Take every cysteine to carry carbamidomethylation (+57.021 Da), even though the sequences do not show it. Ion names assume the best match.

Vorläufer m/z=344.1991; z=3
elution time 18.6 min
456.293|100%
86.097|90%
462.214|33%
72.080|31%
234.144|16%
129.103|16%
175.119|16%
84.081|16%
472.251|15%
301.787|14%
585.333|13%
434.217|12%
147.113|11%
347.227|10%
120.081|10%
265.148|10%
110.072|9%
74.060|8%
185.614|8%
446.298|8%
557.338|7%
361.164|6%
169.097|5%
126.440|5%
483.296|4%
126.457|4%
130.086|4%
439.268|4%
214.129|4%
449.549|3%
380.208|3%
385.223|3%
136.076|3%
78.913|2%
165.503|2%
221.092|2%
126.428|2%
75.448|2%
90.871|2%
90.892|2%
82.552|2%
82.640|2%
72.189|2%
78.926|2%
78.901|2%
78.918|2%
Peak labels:
175.119  y1+ +R
456.293  y4+ +PAL
214.129  b2+ +RG
361.164  b3+ +M[Oxidation]
462.214  b4+ +T
439.268  y4-NH3+
434.217  a4+
169.097  int(PA)
74.060  imm. T
86.097  imm. L/I
Call: RGM[Oxidation]TIPALR
Confidence: 0.95
Calculated monoisotopic mass: 1029.5753 Da
Error: +0.1 ppm
Cleavages seen: 5 of 8
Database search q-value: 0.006
Neutral mass: 1029.575 Da
Looks chimeric with: IRDSIVLSK, charge 3, m/z 344.21; its peaks: y1+ 147.113, y2+ 234.144, y3+ 347.227, y4+ 446.298, b4+ 472.251, b5+ 585.333

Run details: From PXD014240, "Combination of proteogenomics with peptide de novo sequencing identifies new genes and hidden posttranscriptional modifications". The sample analysed here came from Sordaria macrospora. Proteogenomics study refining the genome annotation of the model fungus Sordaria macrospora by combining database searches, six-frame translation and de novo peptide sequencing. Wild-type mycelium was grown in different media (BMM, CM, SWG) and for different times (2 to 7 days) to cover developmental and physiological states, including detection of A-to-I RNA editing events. The digestion used trypsin.